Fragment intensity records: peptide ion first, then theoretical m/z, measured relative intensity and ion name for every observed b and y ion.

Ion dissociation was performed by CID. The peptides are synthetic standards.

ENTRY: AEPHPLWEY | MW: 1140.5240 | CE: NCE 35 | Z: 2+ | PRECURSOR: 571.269
|ProductMz|Abundance %|label|
|-----|-----|-----|
|182.081|69|y1|
|201.087|6|b2|
|311.124|33|y2|
|416.211|8|b7++|
|435.199|21|b4|
|471.229|54|y7++|
|480.732|100|b8++|
|497.203|29|y3|
|532.251|12|b5|
|645.336|15|b6|
|707.340|25|y5|
|831.415|52|b7|
|941.452|19|y7|
|960.457|79|b8|

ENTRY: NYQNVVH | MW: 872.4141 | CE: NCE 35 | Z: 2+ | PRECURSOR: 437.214
|ProductMz|Abundance %|label|
|-----|-----|-----|
|156.077|7|y1|
|234.632|1|y4++|
|255.145|9|y2|
|278.114|42|b2|
|298.661|2|y5++|
|354.214|7|y3|
|380.193|41|y6++|
|406.172|15|b3|
|468.257|37|y4|
|520.215|2|b4|
|596.315|100|y5|
|619.283|4|b5|
|718.352|4|b6|
|759.378|2|y6|

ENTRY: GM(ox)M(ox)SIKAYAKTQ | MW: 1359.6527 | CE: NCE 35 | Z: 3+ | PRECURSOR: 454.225
|ProductMz|Abundance %|label|
|-----|-----|-----|
|147.076|2|y1|
|205.064|7|b2|
|248.124|3|y2|
|305.663|5|y5++|
|340.659|8|b6++|
|341.182|8|y6++|
|352.100|4|b3|
|376.219|15|y3|
|405.229|27|y7++|
|439.132|7|b4|
|447.256|20|y4|
|461.771|3|y8++|
|505.287|21|y9++|
|552.216|8|b5|
|557.275|3|b10++|
|578.805|100|y10++|
|607.799|9|b11++|
|610.320|19|y5|
|652.323|2|y11++|
|680.311|3|b6|
|681.357|13|y6|
|751.348|4|b7|
|809.452|1|y7|

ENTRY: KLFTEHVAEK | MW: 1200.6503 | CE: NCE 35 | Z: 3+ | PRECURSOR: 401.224
|ProductMz|Abundance %|label|
|-----|-----|-----|
|147.113|7|y1|
|223.634|1|y4++|
|242.186|2|b2|
|276.155|2|y2|
|292.164|14|y5++|
|347.193|17|y3|
|356.685|4|y6++|
|378.706|15|b6++|
|389.255|8|b3|
|407.209|4|y7++|
|428.240|8|b7++|
|446.261|21|y4|
|463.758|9|b8++|
|480.743|63|y8++|
|528.280|21|b9++|
|537.285|100|y9++|
|583.320|6|y5|
|619.345|4|b5|
|712.362|4|y6|
|756.404|3|b6|
|813.410|8|y7|

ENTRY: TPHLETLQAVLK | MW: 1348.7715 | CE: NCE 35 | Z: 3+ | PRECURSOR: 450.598
|ProductMz|Abundance %|label|
|-----|-----|-----|
|147.113|5|y1|
|199.108|2|b2|
|215.655|5|y4++|
|260.197|8|y2|
|279.684|13|y5++|
|289.650|9|b5++|
|336.167|13|b3|
|340.174|7|b6++|
|359.265|12|y3|
|386.750|12|y7++|
|396.716|38|b7++|
|430.302|69|y4|
|460.745|10|b8++|
|496.264|13|b9++|
|507.813|1|y9++|
|545.798|10|b10++|
|558.361|100|y5|
|576.343|8|y10++|
|578.293|14|b5|
|602.340|5|b11++|
|624.869|8|y11++|
|671.445|7|y6|
|679.341|20|b6|
|772.493|6|y7|
|792.425|9|b7|

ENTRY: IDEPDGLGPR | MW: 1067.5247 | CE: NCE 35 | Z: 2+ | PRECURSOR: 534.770
|ProductMz|Abundance %|label|
|-----|-----|-----|
|175.119|3|y1|
|229.118|25|b2|
|272.172|5|y2|
|307.666|3|y6++|
|329.193|17|y3|
|356.193|10|y7++|
|358.161|39|b3|
|420.714|16|y8++|
|442.277|7|y4|
|455.214|5|b4|
|478.228|38|y9++|
|499.299|9|y5|
|570.241|3|b5|
|614.326|9|y6|
|627.262|1|b6|
|711.378|100|y7|
|740.346|7|b7|
|797.368|2|b8|
|840.421|17|y8|
|894.420|1|b9|
|955.448|10|y9|

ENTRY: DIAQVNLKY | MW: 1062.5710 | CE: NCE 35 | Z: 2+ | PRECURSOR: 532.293
|ProductMz|Abundance %|label|
|-----|-----|-----|
|182.081|48|y1|
|229.118|41|b2|
|300.155|15|b3|
|310.176|42|y2|
|382.719|1|y6++|
|418.237|26|y7++|
|423.260|10|y3|
|428.214|18|b4|
|441.756|33|b8++|
|474.779|3|y8++|
|537.303|5|y4|
|636.372|33|y5|
|641.325|8|b6|
|754.409|80|b7|
|764.430|27|y6|
|835.467|100|y7|
|882.504|85|b8|

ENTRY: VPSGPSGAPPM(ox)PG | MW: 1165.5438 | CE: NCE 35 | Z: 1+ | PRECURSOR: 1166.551
|ProductMz|Abundance %|label|
|-----|-----|-----|
|417.180|2|y4|
|514.233|100|y5|
|582.288|1|b7|
|585.270|2|y6|
|642.292|1|y7|
|653.325|30|b8|
|750.378|5|b9|
|826.376|9|y9|
|847.431|1|b10|
|883.398|13|y10|
|970.430|12|y11|
|994.466|49|b11|
|1067.483|9|y12|
|1091.519|3|b12|

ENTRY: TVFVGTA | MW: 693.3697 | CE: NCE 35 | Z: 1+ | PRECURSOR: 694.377
|ProductMz|Abundance %|label|
|-----|-----|-----|
|201.123|2|b2|
|248.124|2|y3|
|347.193|21|y4|
|348.192|35|b3|
|447.260|64|b4|
|494.261|79|y5|
|504.282|33|b5|
|593.329|3|y6|
|605.329|100|b6|

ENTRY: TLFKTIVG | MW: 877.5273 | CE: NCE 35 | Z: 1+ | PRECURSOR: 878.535
|ProductMz|Abundance %|label|
|-----|-----|-----|
|362.207|4|b3|
|490.302|8|b4|
|517.334|3|y5|
|591.350|11|b5|
|664.403|5|y6|
|704.434|60|b6|
|803.503|100|b7|

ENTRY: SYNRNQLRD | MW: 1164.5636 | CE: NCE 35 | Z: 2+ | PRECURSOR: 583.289
|ProductMz|Abundance %|label|
|-----|-----|-----|
|251.103|6|b2|
|290.146|6|y2|
|365.146|4|b3|
|382.178|4|b6++|
|401.220|4|y6++|
|403.230|10|y3|
|438.720|3|b7++|
|458.241|9|y7++|
|516.770|100|b8++|
|521.247|18|b4|
|531.289|18|y4|
|539.773|6|y8++|
|635.290|10|b5|
|645.331|29|y5|
|763.348|19|b6|
|876.432|26|b7|